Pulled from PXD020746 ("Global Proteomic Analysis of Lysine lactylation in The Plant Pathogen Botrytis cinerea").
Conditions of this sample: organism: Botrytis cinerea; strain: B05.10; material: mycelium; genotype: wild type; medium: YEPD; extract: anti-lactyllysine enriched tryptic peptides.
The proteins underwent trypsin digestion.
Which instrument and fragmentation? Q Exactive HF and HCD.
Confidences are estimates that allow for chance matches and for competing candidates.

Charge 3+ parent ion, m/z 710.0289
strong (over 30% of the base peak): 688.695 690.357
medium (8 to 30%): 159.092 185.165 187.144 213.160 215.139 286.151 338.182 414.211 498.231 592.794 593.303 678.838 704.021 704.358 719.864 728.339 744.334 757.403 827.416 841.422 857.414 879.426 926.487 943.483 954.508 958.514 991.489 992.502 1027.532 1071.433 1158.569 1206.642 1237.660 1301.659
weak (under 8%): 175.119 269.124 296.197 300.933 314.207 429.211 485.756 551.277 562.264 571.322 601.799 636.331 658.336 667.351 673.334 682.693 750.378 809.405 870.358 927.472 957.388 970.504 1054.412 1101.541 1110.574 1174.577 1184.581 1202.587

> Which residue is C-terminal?
K, lysine.

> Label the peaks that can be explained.
m/z 593.303: y6
m/z 690.357: y7 +P
m/z 827.416: y8 +H
m/z 414.211: y8^2+
m/z 926.487: y9 +V
m/z 1027.532: y10 +T
m/z 1158.569: y11 +M
m/z 636.331: y12^2+ +I
m/z 286.151: b2 +ER
m/z 498.231: b4 +PD
m/z 744.334: b6 +M(+15.99)V
m/z 857.414: b7 +L
m/z 429.211: b7^2+
m/z 970.504: b8 +I
m/z 485.756: b8^2+
m/z 1101.541: b9 +M
m/z 551.277: b9^2+
m/z 1202.587: b10 +T
m/z 601.799: b10^2+
m/z 1301.659: b11 +V
m/z 719.864: b12^2+ +H
m/z 991.489: b18^2+
m/z 673.334: y7-NH3
m/z 269.124: b2-NH3
m/z 1184.581: b10-H2O
m/z 592.794: b10-H2O^2+
m/z 1237.660: b11-CH4SO
m/z 688.695: parent-CH4SO^3+
m/z 704.021: parent-H2O^3+
m/z 704.358: parent-NH3^3+
m/z 185.165: internal VL-CO
m/z 213.160: internal VL

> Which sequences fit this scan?
ERPDM(+15.99)VLIMTVHPGFGGQK
Estimated confidence: firm
Probably mixed in: RIEAGMVWINSSQDSDYR (3+, m/z 709.67): y1 175.119, y2 338.182, b6 658.336, b7 757.403, y7 870.358, b8 943.483, y8 957.388, y9 1071.433